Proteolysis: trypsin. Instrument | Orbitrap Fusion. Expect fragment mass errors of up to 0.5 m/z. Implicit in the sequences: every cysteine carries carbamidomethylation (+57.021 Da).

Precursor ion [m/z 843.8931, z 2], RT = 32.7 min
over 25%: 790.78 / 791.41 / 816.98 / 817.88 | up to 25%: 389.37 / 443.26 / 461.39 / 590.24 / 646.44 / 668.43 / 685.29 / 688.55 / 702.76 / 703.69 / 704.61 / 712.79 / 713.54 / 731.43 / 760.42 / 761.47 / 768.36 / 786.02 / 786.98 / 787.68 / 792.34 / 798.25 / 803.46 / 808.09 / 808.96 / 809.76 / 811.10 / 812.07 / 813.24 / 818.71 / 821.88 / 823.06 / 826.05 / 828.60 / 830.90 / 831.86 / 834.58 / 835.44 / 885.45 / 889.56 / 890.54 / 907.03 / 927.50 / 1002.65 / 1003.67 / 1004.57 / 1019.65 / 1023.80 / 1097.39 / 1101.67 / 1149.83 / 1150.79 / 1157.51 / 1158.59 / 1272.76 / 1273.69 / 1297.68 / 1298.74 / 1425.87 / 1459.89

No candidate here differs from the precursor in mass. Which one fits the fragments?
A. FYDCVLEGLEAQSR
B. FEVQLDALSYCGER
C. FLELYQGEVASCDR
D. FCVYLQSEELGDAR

A
For the b and y ions, the match counts are 14 for A, 2 for B, 3 for C and 2 for D.

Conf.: 99%
Fragment matches: {"y4-H2O": 443.26, "y4": 461.39, "y5": 590.24, "b5": 685.29, "y7": 760.42, "y7 iso1": 761.47, "y8": 889.56, "y8 iso1": 890.54, "b7": 927.50, "y9": 1002.65, "y9 iso1": 1003.67, "y10": 1101.67, "b11": 1297.68, "b11 iso1": 1298.74, "b12": 1425.87}